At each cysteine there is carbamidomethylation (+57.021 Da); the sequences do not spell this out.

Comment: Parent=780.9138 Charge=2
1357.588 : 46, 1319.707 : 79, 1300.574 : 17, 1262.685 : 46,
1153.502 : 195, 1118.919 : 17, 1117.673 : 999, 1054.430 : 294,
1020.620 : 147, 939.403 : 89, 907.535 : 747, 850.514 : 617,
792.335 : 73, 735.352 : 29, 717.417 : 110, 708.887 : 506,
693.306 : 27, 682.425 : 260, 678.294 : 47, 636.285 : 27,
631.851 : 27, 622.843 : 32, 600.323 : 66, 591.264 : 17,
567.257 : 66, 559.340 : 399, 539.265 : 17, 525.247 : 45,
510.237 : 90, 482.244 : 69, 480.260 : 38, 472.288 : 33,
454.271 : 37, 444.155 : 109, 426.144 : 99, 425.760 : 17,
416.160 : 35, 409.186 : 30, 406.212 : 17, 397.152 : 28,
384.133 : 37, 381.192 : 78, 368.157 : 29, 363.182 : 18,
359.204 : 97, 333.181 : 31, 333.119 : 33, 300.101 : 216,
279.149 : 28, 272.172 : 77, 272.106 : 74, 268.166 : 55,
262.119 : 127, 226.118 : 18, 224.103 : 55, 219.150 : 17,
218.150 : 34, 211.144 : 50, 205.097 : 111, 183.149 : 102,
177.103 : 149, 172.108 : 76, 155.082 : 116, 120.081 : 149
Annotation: 272.172 y(2); 359.204 y(3); 472.288 y(4); 682.425 y(6); 850.514 y(8); 425.760 y(8)++; 907.535 y(9); 454.271 y(9)++; 1020.620 y(10); 1117.673 y(11); 559.340 y(11)++; 444.155 b(4); 426.144 b(4)-H2O; 636.285 b(6)-H2O; 693.306 b(7)-H2O; 416.160 a(4); 155.082 internal PG; 183.149 internal PL-CO; 211.144 internal PL; 226.118 internal GPA; 268.166 internal PLG; 525.247 internal PGCPL
Candidate peptides:
1. [Acetyl]-SPGCPLGPAPLLSPR 99%
PTMs: acetylation on the N-terminus
Monoisotopic mass: 1559.8130 Da
Precursor error: +0.0 ppm
Share of listed intensity explained: 55%
Backbone bonds with an ion: 8 of 14
Protein match: Vacuolar protein sorting-associated protein 37D (VPS37D, Q86XT2)
Protein's organism: Homo sapiens
Residues whose order the peaks leave open: S1-C4, P8-A9, P10-L11, P14-R15

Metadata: Taxon: Homo sapiens. Peptides were fragmented with HCD.